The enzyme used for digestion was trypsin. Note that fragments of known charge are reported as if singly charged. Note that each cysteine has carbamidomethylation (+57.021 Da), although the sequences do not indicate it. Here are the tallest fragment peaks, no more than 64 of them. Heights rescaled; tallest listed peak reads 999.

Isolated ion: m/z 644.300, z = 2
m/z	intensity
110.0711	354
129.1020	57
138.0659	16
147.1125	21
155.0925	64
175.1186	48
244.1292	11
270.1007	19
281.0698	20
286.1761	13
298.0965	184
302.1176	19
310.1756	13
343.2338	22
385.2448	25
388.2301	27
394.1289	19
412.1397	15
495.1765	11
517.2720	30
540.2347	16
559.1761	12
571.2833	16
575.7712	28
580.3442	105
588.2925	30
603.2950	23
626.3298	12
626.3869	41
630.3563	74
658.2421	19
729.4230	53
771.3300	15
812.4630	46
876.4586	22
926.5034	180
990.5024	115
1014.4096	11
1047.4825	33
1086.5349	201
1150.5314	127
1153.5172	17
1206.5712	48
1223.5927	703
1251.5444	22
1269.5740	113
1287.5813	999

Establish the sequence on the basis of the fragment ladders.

Neutral precursor mass: 1286.585 Da, from m/z 644.300 at charge 2+.

y series, read from the C-terminus, beginning at water plus a proton (19.018):
y1 175.1186: +156.1008 = R
y3 388.2301: +213.1115 = a gap that fits G + R, or N + V (order open)
y4 517.2720: +129.0419 = E
y5 630.3563: +113.0843 = L/I
y6 729.4230: +99.0667 = V
y7 876.4586: +147.0356 = M(+15.99)
y8 990.5024: +114.0438 = N
y9 1150.5314: +160.0290 = C(+57.02)
Between the last y ion and the whole peptide (MH+): 137.06 = H

b series from the N-terminal end, starting value H+ (1.007):
b2 298.0965: +297.0892 = a gap that fits C(+57.02) + H (order open)
b3 412.1397: +114.0432 = N
b4 559.1761: +147.0364 = M(+15.99)
b5 658.2421: +99.0660 = V
b6 771.3300: +113.0879 = L/I
b8 1014.4096: +243.0796 = a gap that fits D + Q, or E + N (order open)
Going from the last b ion to the whole peptide (MH+ minus water): 255.17 = a gap that fits R + V (order open)

The complement of y 388.2301 lies 114.04 from b 1014.4096: N
The complement of y 175.1186 lies 99.07 from b 1014.4096: V

So the match is HCNM[Oxidation]VLENVR, and its mass works out to 1286.586 Da. The masses do not tell L from I, so that choice is not read from the ladders.

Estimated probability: 99%
Assignments: 110.07: imm(H); 175.12: y1; 270.10: a2; 298.10: b2; 388.23: y3; 394.13: b3-H2O; 412.14: b3; 495.18: b4-CH4SO; 517.27: y4; 559.18: b4; 575.77: y9++; 630.36: y5; 658.24: b5; 729.42: y6; 771.33: b6; 812.46: y7-CH4SO; 876.46: y7; 926.50: y8-CH4SO; 990.50: y8; 1014.41: b8; 1086.53: y9-CH4SO; 1150.53: y9